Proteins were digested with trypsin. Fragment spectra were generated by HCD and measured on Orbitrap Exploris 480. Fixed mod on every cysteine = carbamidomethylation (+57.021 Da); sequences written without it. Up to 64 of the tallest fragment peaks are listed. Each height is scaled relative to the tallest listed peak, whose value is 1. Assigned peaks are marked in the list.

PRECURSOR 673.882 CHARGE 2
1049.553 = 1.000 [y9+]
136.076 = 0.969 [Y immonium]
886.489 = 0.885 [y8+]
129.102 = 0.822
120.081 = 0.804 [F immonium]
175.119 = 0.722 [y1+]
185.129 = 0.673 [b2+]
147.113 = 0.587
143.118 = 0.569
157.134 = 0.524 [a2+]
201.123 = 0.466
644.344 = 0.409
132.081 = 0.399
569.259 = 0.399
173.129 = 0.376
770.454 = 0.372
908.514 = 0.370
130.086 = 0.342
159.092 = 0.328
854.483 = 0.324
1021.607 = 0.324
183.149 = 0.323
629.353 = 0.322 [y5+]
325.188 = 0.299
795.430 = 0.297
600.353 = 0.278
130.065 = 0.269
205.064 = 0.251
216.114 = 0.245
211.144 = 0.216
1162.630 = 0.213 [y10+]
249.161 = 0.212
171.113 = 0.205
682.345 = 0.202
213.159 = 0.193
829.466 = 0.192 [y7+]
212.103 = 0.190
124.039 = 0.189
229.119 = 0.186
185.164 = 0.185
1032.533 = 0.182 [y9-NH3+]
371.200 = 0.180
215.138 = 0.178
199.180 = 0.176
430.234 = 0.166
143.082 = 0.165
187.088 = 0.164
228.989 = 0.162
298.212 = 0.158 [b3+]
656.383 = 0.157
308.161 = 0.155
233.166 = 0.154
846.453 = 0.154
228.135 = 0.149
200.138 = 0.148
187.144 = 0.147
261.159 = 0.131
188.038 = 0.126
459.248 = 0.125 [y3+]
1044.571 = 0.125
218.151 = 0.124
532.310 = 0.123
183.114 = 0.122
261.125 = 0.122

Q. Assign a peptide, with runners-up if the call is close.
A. ALLYGSIGIFHR
Posterior probability: 99%

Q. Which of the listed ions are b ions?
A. b2 and b3.

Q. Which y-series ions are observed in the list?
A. y1, y3, y5, y7, y8, y9 and y10.